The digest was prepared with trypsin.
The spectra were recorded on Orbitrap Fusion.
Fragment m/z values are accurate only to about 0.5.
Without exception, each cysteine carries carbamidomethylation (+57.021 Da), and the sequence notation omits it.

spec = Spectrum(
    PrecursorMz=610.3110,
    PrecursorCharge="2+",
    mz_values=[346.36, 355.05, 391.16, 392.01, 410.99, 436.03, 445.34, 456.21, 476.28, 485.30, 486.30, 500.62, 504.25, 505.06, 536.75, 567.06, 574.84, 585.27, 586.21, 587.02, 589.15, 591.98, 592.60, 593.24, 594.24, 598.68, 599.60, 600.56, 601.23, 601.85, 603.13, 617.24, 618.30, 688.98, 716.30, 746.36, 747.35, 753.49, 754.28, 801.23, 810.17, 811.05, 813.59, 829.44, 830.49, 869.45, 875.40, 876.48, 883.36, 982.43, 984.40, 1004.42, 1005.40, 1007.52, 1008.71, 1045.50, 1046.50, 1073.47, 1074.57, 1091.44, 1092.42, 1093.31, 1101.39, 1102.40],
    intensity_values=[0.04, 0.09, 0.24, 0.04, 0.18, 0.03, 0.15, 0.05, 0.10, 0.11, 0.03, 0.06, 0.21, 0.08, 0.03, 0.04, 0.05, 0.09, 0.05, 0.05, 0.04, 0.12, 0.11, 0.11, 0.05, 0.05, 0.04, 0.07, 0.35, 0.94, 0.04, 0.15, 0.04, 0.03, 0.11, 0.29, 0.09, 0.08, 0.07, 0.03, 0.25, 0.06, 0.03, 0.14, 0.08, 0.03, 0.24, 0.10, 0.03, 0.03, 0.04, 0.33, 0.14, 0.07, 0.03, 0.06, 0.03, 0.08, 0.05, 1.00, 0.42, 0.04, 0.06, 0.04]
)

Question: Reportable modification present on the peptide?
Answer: The answer is no.

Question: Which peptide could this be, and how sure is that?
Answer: KSEEELISER (0.99)

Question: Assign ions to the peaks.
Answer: 391.16 y3 | 504.25 y4 | 617.24 y5 | 746.36 y6 | 875.40 y7 | 1004.42 y8 | 1091.44 y9 | 603.13 b5 | 716.30 b6 | 829.44 b7 | 1045.50 b9 | 1073.47 y9-18 | 456.21 b4-18 | 585.27 b5-18 | 601.23 parent-18^2+ | 392.01 y3 isotope | 505.06 y4 isotope | 618.30 y5 isotope | 747.35 y6 isotope | 830.49 b7 isotope | 876.48 y7 isotope | 1005.40 y8 isotope | 1046.50 b9 isotope | 1074.57 y9-18 isotope | 1092.42 y9 isotope

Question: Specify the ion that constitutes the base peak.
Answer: m/z 1091.44 is due to y9, that is, the last 9 residues (SEEELISER), charge 1+.